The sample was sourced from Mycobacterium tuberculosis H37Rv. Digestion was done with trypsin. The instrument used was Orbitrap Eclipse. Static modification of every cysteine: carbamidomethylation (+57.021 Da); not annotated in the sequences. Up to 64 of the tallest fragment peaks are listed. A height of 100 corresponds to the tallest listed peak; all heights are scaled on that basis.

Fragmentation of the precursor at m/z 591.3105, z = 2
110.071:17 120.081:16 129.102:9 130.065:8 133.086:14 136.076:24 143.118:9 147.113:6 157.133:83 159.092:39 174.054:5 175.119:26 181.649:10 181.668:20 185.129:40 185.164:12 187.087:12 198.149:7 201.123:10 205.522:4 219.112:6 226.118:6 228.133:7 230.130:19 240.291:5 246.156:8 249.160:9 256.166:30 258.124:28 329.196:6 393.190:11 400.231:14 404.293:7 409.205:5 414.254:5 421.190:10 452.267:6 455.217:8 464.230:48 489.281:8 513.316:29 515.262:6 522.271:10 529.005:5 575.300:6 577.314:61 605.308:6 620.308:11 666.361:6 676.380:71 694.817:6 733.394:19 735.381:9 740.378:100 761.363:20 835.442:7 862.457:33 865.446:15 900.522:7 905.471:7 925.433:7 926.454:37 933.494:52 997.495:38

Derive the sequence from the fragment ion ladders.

Neutral mass 1180.606 Da (precursor m/z 591.3105, 2+).

y series (read from the C-terminus; start 19.018, water plus a proton):
y1 175.119: +156.101 = R
y2 246.156: +71.037 = A
y3 393.190: +147.034 = M(+15.99)
y4 464.230: +71.040 = A
y5 577.314: +113.084 = L/I
y6 740.378: +163.064 = Y
y7 926.454: +186.076 = W
y8 997.495: +71.041 = A
Spacing between the final y ion and MH+: 184.12 = perhaps A + L/I (order unknown)

b series, N-terminal end first, starting from the mass of a proton (1.007):
b2 185.129: +184.122 = perhaps A + L/I (order unknown)
b3 256.166: +71.037 = A
b5 605.308: +349.142 = perhaps W + Y (order unknown)

Result: (184.122 Da)AWYLAM(+15.99)AR, incomplete where a mass is shown. Leu and Ile weigh the same, so both are written L.

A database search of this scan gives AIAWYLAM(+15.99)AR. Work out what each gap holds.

The gap of 184.122 is AI, calculated 184.121.
Whole peptide: calculated 1180.606 Da, measured 1180.606.

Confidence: 0.99
Annotation:
136.076: imm. Y
157.133: a2
159.092: imm. W
175.119: y1
185.129: b2
230.130: AW-CO internal
246.156: y2
256.166: b3
258.124: AW internal
329.196: y3-CH4SO
393.190: y3
400.231: y4-CH4SO
421.190: AWY internal
455.217: y7-NH3^2
464.230: y4
513.316: y5-CH4SO
577.314: y5
605.308: b5
676.380: y6-CH4SO
740.378: y6
862.457: y7-CH4SO
926.454: y7
933.494: y8-CH4SO
997.495: y8